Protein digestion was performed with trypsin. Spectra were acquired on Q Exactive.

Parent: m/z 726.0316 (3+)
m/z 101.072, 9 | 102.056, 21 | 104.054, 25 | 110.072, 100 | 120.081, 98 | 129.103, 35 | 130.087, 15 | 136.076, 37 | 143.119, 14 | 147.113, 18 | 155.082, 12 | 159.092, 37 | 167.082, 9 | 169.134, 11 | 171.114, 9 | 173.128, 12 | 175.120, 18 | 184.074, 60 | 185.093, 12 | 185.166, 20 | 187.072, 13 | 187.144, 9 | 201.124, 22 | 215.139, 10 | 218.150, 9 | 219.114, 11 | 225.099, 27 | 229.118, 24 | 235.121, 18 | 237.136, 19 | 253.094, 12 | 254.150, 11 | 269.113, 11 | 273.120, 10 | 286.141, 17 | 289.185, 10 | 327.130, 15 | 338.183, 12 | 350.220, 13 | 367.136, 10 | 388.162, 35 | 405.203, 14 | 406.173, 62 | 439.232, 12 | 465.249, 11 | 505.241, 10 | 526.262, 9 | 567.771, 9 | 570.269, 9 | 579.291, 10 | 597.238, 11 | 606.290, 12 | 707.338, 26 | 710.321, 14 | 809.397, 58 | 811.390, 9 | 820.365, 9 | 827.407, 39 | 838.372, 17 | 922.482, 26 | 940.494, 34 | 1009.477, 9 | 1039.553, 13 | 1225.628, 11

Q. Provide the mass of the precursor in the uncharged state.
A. 2175.073 Da, which is the difference m/z − 1.00728 multiplied by 3.

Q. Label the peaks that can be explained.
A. 102.06 is imm. E; 104.05 is imm. M; 110.07 is imm. H; 120.08 is imm. F; 136.08 is imm. Y; 143.12 is int. GL-CO; 171.11 is int. GL; 173.13 is int. TV-CO; 185.17 is a2+; 187.07 is int. EG; 187.14 is int. TI-CO; 201.12 is int. TV; 215.14 is int. TI; 225.10 is int. HS; 229.12 is int. VE; 237.14 is int. VH; 253.09 is int. HD; 269.11 is y2+; 286.14 is int. VEG; 338.18 is int. TVH; 350.22 is b3+; 367.14 is int. HDN; 388.16 is y3-H2O+; 405.20 is b7-H2O++; 406.17 is y3+; 439.23 is int. TTVH; 465.25 is b4+; 505.24 is y4+; 579.29 is b5+; 606.29 is y5+; 707.34 is y6+; 809.40 is b7-H2O+; 820.37 is y7-H2O+; 827.41 is b7+; 838.37 is y7+; 922.48 is b8-H2O+; 940.49 is b8+; 1039.55 is b9+; 1225.63 is b11+

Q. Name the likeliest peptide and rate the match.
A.
1) VIHDNFTIVEGLMTTVHSY (prob. 99%)

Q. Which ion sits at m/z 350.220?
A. The ion b3+ gives the peak at m/z 350.220; it corresponds to the first 3 residues (VIH), charge 1+.

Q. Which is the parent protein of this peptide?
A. Glyceraldehyde-3-phosphate dehydrogenase (gpd-1, P54118), residues 162 to 180.